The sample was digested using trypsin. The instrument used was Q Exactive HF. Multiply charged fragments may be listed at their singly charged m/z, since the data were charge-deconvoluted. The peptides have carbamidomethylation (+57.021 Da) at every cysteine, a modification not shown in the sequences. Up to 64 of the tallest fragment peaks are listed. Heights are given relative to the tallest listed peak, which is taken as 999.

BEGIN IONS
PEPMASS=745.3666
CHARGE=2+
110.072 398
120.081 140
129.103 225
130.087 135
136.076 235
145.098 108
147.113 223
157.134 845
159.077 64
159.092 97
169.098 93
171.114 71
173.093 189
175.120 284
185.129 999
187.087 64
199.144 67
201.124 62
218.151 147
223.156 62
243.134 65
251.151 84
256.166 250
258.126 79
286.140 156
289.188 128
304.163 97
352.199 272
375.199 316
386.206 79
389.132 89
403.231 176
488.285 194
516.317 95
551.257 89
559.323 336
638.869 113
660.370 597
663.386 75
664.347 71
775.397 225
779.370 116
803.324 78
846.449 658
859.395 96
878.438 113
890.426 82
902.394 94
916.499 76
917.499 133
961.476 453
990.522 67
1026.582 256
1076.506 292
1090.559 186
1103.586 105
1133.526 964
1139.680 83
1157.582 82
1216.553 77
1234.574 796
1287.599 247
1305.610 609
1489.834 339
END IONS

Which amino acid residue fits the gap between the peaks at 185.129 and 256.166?
With a residue mass of 71.037, alanine (A) matches the gap of 71.037.

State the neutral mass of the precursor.
1488.719 Da, from (m/z − 1.00728) × 2.

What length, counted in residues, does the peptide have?
Peptide length = 14 residues.

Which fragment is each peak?
175.120 y1; 304.163 y2; 375.199 y3; 488.285 y4; 559.323 y5; 660.370 y6; 846.449 y7; 961.476 y8; 1076.506 y9; 1133.526 y10; 1234.574 y11; 1305.610 y12; 185.129 b2; 256.166 b3; 1216.553 y11-H2O; 1287.599 y12-H2O; 157.134 a2; 145.098 AT-CO internal; 159.077 TG internal; 173.093 AT internal; 389.132 TGDD internal; 159.092 imm. W

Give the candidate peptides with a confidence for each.
1. ALATGDDWTALAER (0.99)